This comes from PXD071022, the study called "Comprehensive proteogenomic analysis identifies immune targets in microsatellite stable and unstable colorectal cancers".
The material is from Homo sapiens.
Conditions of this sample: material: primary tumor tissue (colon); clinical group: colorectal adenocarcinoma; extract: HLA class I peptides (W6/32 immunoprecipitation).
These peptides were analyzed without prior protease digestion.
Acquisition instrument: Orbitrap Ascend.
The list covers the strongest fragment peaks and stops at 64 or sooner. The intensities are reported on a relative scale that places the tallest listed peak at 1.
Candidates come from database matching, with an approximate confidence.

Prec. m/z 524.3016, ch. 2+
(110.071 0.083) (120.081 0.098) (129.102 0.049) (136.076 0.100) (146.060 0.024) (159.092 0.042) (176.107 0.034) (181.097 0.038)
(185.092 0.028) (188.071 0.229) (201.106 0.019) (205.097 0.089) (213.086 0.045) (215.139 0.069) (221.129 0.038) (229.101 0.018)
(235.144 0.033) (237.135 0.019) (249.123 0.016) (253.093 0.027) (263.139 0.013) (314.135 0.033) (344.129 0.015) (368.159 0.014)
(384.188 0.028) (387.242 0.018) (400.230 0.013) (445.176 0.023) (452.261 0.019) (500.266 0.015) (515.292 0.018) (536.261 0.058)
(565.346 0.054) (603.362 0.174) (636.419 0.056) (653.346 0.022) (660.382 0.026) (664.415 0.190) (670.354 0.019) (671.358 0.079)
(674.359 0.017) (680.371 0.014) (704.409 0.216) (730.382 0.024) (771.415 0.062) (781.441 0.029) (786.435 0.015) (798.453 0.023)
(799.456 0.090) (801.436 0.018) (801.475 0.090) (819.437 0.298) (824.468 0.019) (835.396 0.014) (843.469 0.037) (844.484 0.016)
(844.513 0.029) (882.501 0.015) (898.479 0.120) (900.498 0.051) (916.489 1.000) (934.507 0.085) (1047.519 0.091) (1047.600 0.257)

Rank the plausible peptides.
1) [Gln->pyro-Glu]-QRALLVHDL (0.95)

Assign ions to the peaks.
imm. H	110.071
y3	384.188
b4	452.261
precursor-H2O++	515.292
b5	565.346
a6	636.419
b6	664.415
b7	801.475
precursor	1047.600
Likely also present: MPDTPRLFA (2+, m/z 524.27): b2 229.101, b3 344.129, b4 445.176, y5 603.362, y6 704.409, y7 819.437, y8 916.489